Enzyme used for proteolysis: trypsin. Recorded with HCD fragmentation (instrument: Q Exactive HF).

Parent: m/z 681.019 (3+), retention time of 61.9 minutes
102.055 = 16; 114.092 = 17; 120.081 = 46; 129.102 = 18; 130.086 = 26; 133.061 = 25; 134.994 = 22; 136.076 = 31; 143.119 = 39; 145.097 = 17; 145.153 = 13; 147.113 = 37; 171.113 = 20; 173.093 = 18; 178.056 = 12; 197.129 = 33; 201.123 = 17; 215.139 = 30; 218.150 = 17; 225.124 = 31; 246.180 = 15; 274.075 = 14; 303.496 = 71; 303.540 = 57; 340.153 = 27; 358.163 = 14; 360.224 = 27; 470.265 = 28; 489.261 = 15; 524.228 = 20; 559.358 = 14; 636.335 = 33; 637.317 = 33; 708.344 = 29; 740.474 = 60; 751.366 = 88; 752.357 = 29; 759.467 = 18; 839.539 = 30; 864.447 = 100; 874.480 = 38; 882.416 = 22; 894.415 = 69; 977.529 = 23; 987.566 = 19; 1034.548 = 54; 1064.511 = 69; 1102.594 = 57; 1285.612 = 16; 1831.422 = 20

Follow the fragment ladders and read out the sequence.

Precursor m/z = 681.019, charge = 3+, neutral mass = 2040.035 Da.

Starting from water plus a proton (19.018), the y series reads from the C-terminus:
y1 147.113: +128.095 = K
y2 218.150: +71.037 = A
y4 360.224: +142.074 = tentatively A + A
y5 489.261: +129.037 = E
y6 636.335: +147.074 = F
y7 751.366: +115.031 = D
y8 864.447: +113.081 = L/I
y9 977.529: +113.082 = L/I
y10 1034.548: +57.019 = G
MH+ minus the last y ion: 1006.49 = an unresolved gap

Stepping through the b ions from the N-terminus, beginning from a proton (1.007):
b(n) 524.228: +523.221 = an unresolved gap
b(n) 637.317: +113.089 = L/I
b(n) 708.344: +71.027 = A
b(n) 894.415: +186.071 = tentatively W, or A + D, or E + G, order unknown
b(n) 1064.511: +170.096 = tentatively A + V, or G + L/I, order unknown

Given the precursor mass, the b ion at 894.415 and the y ion at 1034.548 break bonds that are 113.09 apart: L/I

Sequence with mass gaps: {523.221}LA{186.071}LGLLDFE{142.074}AK. Read L as L or I.

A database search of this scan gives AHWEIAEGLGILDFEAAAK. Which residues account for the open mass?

The gap of 523.221 is AHWE, calculated 523.218.
The gap of 186.071 is EG, calculated 186.064.
The gap of 142.074 is AA, calculated 142.074.
Whole peptide: calculated 2040.032 Da, measured 2040.035.

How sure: very strong, 99%
Explained peaks:
immonium E 102.055
immonium F 120.081
y1-H2O 129.102
y1-NH3 130.086
int. GL-CO 143.119
y3++ 145.097
y1 147.113
int. GL 171.113
y2-NH3 201.123
y2 218.150
y4 360.224
y5 489.261
b4 524.228
y6 636.335
b5 637.317
b6 708.344
y7 751.366
y8 864.447
b8 894.415
y9 977.529
y10 1034.548
b10 1064.511